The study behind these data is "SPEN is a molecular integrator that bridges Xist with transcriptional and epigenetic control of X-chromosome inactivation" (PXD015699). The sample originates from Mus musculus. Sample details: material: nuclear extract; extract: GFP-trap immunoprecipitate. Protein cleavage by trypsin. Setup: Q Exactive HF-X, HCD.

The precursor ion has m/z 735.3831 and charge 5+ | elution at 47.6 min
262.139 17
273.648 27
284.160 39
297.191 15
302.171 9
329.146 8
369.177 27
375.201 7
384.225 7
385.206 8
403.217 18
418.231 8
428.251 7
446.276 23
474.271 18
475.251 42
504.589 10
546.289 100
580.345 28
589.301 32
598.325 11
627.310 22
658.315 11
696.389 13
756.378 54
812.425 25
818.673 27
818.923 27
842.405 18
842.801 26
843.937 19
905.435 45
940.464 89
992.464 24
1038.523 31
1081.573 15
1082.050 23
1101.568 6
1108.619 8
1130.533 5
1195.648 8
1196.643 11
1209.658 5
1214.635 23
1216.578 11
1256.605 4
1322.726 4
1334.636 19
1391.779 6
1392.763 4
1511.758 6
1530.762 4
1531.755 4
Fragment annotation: 546.289 -> y4 | 273.648 -> y4++ | 905.435 -> y7 | 992.464 -> y8 | 658.315 -> y11++ | 1511.758 -> y13 | 756.378 -> y13++ | 504.589 -> y13+++ | 940.464 -> y17++ | 627.310 -> y17+++ | 1038.523 -> y19++ | 1082.050 -> y20++ | 302.171 -> b3 | 403.217 -> b4 | 1101.568 -> b10 | 1214.635 -> b11 | 1081.573 -> b21++ | 284.160 -> b3-H2O | 385.206 -> b4-H2O | 297.191 -> int PAK | 369.177 -> int PGVD | 384.225 -> int PAKS | 580.345 -> int PAKSPV
Assignment: STLTPTQRESIPAKSPVPGVDPVVSHSPFDPHHR [good, 90%]
Mods: none; Formula: C162H254N48O50; Monoisotopic mass: 3671.8808 Da; Precursor error: -0.5 ppm; Share of listed intensity explained: 60%; Bond coverage: 12 of 33; Protein: Nuclear receptor corepressor 1 (Ncor1, Q5RIM6); Residues: 1527-1560; Protein's organism: Mus musculus; Neutral mass: 3671.879 Da; Order not fixed by the main ion series: S1-L3, P5-S10, P12-K14, P16-V17, P18-D21, P22-V23, V24-H26, P28-D30, P31-R34